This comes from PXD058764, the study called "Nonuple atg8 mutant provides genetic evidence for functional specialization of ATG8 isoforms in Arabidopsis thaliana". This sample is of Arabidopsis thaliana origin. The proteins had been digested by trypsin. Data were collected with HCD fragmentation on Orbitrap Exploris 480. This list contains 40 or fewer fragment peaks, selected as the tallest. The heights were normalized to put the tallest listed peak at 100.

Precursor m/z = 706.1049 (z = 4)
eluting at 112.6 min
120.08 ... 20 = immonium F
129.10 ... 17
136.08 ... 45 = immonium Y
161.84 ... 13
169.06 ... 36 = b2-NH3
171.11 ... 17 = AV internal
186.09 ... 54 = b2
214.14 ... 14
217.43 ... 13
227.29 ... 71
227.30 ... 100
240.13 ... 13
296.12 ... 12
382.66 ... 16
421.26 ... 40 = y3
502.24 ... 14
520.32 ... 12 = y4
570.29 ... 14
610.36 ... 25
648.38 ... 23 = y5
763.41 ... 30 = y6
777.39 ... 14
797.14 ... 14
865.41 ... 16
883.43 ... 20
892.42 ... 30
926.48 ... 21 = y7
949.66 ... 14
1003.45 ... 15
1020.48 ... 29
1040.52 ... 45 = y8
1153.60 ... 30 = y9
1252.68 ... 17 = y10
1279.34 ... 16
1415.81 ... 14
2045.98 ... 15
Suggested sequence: GQPVGTLAAVDNTTDEVLNYDQVFVR (prob. 0.90)
Formula: C123H193N33O43; Theoretical neutral mass: 2820.3930 Da; Share of listed intensity explained: 43%; Bond coverage: 9 of 25; Protein's organism: Arabidopsis thaliana